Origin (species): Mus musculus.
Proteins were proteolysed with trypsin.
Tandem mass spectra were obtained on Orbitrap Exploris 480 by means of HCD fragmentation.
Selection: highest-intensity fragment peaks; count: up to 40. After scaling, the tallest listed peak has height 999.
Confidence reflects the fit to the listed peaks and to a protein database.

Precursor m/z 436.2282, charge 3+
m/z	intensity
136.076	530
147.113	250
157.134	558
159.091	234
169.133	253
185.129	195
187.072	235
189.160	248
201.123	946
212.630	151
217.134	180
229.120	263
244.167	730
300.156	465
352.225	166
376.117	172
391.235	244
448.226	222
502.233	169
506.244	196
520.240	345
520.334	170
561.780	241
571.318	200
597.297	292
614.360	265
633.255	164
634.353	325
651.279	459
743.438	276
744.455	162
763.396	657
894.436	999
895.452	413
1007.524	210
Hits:
  IADLMEDKFPK: confident, 99%
Molecular formula: C59H95N13O18S
Precursor mass error: -0.8 ppm
Bonds covered: 9 of 10
Observed mass: 1305.663 Da
Stretches of unproven order: D7-K8
Matched peaks: [(147.113, "y1+ +K"), (244.167, "y2+ +P"), (391.235, "y3+ +F"), (634.353, "y5+ +DK"), (763.396, "y6+ +E"), (894.436, "y7+ +M"), (1007.524, "y8+ +L"), (561.780, "y9++ +D"), (597.297, "y10++ +A"), (185.129, "b2+ +IA"), (300.156, "b3+ +D"), (157.134, "a2+"), (187.072, "internal AD"), (201.123, "internal DL-CO"), (229.120, "internal DL"), (376.117, "internal MED"), (520.240, "internal EDKF")]